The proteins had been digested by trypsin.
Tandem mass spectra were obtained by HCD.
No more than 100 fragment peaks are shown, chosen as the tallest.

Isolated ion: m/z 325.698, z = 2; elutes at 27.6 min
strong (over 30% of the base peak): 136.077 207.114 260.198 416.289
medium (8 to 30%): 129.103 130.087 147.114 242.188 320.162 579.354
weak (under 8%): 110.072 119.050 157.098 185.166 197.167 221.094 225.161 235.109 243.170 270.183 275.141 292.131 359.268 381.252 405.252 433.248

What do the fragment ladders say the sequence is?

The precursor, m/z 325.698 with charge state 2+, has neutral mass 649.381 Da.

Here is the y series, read from the C-terminus and starting from water plus a proton (19.018):
y1 147.114: +128.096 = K
y2 260.198: +113.084 = L/I
y3 359.268: +99.070 = V
y4 416.289: +57.021 = G
y5 579.354: +163.065 = Y
Spacing between the final y ion and MH+: 71.03 = A

b-ion ladder, read starting at the N-terminus, from a single proton (1.007):
b2 235.109: +234.102 = a gap that could be A + Y, or F + S, or H + P
b3 292.131: +57.022 = G
Whole peptide (MH+, less water) minus the last b ion: 340.25 = a gap that this step does not resolve

Answer: the peptide is AYGVLK, with calculated mass 649.380 Da. These steps cannot tell L from I.

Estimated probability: 99%
Peak labels:
129.103 → y1-H2O
130.087 → y1-NH3
136.077 → imm. Y
147.114 → y1
157.098 → int. GV
207.114 → a2
221.094 → int. YG
235.109 → b2
242.188 → y2-H2O
243.170 → y2-NH3
260.198 → y2
270.183 → int. GVL
292.131 → b3
320.162 → int. YGV
359.268 → y3
416.289 → y4
433.248 → int. YGVL
579.354 → y5